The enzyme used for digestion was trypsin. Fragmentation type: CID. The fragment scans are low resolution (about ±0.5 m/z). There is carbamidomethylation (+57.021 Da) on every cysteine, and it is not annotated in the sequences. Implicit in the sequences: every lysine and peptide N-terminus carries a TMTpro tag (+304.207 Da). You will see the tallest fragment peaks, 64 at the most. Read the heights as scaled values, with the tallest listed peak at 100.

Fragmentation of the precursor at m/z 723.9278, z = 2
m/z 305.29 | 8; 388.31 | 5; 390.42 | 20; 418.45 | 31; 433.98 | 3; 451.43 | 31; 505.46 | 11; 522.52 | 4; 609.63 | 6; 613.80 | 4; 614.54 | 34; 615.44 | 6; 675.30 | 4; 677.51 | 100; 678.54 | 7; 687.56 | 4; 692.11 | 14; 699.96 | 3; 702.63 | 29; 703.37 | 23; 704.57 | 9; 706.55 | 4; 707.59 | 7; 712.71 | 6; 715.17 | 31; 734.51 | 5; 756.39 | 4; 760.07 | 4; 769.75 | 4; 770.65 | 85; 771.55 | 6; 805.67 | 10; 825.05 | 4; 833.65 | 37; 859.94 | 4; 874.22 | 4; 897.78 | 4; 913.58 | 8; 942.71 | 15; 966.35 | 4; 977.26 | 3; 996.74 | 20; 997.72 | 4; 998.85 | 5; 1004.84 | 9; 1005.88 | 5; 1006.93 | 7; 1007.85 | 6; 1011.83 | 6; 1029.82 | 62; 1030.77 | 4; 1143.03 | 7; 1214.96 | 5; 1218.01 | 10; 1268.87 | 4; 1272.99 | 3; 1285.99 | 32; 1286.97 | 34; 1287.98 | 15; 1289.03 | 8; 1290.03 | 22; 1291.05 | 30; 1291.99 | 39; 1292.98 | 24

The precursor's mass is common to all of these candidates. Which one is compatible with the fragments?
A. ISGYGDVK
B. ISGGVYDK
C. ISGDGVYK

(C)
Per candidate, the matched b and y ions number 7 for A, 6 for B and 11 for C.

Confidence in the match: 0.99
Fragment assignments: 677.51 is b4, 770.65 is y4, 1029.82 is y7, 833.65 is b6, 614.54 is y2, 715.17 is parent-H2O^2, 451.43 is y1, 418.45 is b1, 390.42 is a1, 996.74 is b7, 942.71 is y6, 505.46 is b2, 805.67 is a6, 678.54 is b4+i, 1011.83 is y7-H2O, 771.55 is y4+i, 615.44 is y2+i, 734.51 is b5, 997.72 is b7+i, 1030.77 is y7+i, 706.55 is a5